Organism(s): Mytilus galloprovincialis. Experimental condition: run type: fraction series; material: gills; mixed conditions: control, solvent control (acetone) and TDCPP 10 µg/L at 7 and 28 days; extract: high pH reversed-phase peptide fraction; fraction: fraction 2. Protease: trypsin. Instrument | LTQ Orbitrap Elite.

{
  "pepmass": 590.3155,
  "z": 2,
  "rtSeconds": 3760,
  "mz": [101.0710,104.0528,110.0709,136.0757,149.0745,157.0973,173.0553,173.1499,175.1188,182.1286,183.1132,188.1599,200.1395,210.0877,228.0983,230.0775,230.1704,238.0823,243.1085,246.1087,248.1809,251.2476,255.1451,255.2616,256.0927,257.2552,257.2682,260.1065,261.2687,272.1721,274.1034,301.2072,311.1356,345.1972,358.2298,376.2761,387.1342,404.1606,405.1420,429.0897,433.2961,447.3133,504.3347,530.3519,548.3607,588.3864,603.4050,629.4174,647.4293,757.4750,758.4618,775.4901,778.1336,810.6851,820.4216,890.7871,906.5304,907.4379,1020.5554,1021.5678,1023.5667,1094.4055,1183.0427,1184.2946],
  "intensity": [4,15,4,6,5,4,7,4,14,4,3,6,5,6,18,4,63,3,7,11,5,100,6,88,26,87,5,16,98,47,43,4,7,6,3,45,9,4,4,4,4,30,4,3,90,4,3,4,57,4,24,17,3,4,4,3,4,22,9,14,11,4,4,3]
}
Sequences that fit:
  DGTMQVTAK(tmt)	confident, 99%
Calculated monoisotopic mass: 1178.6168 Da | Explained intensity: 41% | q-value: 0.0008 | Order taken from the database: D1-G2
Peak identities: 376.2761 y1, 447.3133 y2, 548.3607 y3, 647.4293 y4, 775.4901 y5, 906.5304 y6, 173.0553 b2, 274.1034 b3, 405.1420 b4, 530.3519 y3-18, 629.4174 y4-18, 757.4750 y5-18, 758.4618 y5-17, 256.0927 b3-18, 387.1342 b4-18, 246.1087 a3, 101.0710 Imm-Q, 104.0528 Imm-M, 230.1704 cleaved tag